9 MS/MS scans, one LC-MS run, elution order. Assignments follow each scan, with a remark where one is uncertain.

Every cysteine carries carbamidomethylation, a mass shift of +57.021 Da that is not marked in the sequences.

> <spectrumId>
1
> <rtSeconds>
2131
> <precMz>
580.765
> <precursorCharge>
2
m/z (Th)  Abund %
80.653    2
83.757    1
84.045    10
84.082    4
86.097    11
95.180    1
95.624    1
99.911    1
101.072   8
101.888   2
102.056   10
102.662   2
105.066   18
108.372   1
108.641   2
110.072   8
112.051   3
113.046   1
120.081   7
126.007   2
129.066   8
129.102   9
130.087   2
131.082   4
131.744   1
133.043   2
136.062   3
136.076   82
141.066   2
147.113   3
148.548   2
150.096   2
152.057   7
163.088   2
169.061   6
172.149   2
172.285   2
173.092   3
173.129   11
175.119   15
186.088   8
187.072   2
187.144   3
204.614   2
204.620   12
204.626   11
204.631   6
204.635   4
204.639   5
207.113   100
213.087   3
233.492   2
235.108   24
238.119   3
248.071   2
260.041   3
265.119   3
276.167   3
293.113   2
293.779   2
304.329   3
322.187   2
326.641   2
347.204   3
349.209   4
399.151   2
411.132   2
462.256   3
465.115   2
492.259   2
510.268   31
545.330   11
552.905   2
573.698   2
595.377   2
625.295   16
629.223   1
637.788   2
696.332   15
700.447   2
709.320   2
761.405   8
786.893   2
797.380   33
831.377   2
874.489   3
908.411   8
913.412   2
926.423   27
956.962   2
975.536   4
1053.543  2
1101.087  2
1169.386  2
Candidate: unknown

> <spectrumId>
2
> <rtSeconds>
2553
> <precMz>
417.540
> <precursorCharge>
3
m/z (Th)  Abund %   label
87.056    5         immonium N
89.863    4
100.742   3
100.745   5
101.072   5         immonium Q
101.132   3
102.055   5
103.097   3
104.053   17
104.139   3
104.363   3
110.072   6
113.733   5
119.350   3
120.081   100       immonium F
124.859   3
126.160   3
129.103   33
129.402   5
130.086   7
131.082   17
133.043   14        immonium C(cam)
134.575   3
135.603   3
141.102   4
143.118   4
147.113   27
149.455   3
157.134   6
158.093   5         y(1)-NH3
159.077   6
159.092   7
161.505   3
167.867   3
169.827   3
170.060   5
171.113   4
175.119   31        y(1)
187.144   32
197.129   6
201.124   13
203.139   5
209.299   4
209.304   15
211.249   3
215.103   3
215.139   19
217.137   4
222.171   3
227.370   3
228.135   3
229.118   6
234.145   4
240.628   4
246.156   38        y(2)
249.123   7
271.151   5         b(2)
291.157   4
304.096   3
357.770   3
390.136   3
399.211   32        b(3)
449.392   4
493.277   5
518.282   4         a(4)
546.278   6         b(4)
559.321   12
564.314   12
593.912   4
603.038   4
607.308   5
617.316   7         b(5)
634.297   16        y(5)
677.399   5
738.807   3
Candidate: RNQFACLDAR
Confidence in the match: 80%

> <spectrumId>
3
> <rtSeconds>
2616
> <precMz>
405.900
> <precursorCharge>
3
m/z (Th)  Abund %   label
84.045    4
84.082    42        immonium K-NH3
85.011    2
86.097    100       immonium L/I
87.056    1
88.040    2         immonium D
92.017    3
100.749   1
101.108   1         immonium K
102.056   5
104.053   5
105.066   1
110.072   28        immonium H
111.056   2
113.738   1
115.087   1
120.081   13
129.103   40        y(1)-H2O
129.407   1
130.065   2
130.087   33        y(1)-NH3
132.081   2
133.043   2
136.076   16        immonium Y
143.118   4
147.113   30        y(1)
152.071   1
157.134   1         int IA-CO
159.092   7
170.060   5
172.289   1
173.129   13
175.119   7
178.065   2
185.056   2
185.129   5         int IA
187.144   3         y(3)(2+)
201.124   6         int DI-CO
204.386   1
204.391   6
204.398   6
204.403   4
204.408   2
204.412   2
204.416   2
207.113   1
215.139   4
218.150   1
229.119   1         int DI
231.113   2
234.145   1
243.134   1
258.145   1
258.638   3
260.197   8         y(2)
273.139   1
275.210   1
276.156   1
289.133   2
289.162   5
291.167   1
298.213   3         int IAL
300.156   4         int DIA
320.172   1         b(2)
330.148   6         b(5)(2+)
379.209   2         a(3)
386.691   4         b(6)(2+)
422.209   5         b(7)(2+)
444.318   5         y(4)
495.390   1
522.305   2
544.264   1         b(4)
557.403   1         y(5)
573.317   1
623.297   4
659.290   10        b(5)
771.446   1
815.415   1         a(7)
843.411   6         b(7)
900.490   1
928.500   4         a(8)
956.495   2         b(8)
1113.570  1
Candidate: RYSHDIALLK
Confidence in the match: 95%
Share of listed intensity explained: 72%

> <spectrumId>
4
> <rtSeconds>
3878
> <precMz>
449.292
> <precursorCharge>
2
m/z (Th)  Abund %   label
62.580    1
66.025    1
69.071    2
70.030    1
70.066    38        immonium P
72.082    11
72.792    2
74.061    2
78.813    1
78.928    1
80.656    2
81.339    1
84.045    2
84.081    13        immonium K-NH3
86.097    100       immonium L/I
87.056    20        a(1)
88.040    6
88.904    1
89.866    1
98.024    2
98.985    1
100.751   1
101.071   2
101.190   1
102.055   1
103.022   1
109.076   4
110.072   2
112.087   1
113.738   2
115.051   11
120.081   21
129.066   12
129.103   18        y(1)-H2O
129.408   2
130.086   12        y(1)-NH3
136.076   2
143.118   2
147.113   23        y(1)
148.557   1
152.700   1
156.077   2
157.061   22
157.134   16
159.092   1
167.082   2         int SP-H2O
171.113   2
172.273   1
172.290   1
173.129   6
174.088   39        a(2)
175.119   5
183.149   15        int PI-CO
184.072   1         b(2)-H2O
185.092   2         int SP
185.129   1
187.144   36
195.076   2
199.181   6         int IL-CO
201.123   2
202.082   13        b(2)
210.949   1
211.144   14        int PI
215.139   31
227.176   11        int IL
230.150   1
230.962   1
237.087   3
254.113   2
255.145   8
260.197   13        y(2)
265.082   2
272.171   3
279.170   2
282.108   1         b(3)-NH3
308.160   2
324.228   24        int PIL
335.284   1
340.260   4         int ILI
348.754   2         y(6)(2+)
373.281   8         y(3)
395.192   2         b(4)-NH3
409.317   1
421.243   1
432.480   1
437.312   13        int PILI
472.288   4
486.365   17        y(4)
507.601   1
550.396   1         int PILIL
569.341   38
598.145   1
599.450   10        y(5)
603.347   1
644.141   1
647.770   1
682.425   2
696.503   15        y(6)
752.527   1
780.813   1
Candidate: NSPILILK
Confidence in the match: 95%
Share of listed intensity explained: 58%

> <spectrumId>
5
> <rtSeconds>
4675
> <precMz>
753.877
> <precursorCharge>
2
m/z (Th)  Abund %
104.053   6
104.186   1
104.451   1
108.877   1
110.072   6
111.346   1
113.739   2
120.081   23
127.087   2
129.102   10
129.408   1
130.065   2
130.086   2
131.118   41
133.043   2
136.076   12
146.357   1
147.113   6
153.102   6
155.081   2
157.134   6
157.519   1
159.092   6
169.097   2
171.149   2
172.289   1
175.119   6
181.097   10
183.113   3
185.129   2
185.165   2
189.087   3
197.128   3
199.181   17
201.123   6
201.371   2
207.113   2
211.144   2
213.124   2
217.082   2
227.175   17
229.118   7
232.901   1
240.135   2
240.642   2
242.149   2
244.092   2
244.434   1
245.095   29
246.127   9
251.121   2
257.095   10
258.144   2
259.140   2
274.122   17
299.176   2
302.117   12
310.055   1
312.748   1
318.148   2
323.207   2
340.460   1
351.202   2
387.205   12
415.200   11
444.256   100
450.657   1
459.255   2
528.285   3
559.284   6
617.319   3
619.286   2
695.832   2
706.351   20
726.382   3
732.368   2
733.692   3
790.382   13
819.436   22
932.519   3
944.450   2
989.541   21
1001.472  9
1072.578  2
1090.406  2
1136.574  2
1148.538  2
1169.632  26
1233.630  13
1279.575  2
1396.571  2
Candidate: none found

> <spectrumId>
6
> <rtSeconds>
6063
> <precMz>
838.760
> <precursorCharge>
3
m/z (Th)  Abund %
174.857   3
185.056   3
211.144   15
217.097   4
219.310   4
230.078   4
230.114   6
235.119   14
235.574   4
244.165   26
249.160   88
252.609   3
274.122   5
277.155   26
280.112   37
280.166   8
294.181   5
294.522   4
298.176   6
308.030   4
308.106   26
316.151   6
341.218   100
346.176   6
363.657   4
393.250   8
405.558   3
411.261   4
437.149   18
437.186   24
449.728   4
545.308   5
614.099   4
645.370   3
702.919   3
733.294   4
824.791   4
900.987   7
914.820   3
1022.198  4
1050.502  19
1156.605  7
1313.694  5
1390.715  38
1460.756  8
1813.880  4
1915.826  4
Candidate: not identified

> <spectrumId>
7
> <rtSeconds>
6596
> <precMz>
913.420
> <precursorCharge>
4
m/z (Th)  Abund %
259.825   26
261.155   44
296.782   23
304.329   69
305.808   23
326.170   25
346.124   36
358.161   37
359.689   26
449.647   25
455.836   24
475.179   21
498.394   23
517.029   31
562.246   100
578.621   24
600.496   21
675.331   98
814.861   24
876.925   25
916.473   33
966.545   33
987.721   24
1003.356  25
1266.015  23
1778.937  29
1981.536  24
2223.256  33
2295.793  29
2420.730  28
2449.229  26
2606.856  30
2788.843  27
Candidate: unidentified

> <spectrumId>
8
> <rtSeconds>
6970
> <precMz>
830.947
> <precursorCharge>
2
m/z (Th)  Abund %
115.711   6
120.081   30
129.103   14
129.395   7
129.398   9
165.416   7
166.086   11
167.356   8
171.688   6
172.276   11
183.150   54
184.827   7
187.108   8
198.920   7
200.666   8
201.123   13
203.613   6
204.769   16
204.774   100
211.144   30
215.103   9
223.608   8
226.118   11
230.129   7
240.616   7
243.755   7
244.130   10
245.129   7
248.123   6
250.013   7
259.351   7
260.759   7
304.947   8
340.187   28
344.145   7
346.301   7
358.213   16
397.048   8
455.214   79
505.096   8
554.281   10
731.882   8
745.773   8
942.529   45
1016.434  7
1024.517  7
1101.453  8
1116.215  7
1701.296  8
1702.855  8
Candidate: no reliable match

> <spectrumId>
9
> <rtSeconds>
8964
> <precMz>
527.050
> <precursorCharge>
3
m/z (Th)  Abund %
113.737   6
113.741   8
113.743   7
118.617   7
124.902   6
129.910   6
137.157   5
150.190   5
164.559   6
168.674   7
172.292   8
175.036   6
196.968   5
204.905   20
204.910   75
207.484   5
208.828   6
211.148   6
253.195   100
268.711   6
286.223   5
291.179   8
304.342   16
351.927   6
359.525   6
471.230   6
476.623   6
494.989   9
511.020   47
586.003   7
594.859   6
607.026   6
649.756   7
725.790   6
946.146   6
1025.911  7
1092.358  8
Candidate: no peptide assigned

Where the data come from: Cleaved with trypsin. The instrument was Q Exactive.